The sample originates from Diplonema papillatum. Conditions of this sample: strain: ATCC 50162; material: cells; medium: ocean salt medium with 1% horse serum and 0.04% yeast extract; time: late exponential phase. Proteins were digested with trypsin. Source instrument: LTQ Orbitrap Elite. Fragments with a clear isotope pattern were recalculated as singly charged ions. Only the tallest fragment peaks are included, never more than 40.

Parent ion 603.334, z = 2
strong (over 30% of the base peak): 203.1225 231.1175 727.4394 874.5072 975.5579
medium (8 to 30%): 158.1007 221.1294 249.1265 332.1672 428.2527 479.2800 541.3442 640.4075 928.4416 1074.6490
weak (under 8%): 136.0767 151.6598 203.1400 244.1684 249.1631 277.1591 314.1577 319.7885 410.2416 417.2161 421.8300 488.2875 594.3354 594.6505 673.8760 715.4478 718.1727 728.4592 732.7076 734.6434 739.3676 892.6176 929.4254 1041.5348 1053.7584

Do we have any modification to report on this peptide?
No reportable modification.

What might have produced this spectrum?
MVTFSVIPSPK (very strong, 99%)

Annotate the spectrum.
975.56 y9+
203.12 a2+
727.44 y7+
231.12 b2+
874.51 y8+
428.25 y4+
221.13 int TF-CO
332.17 b3+
640.41 y6+
249.13 int TF
541.34 y5+
479.28 y9-H2O++
594.34 p-H2O++
244.17 y2+
488.29 y9++
314.16 b3-H2O+
410.24 y4-H2O+

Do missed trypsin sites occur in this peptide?
No, none.

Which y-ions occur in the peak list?
y2, y4, y5, y6, y7, y8 and y9.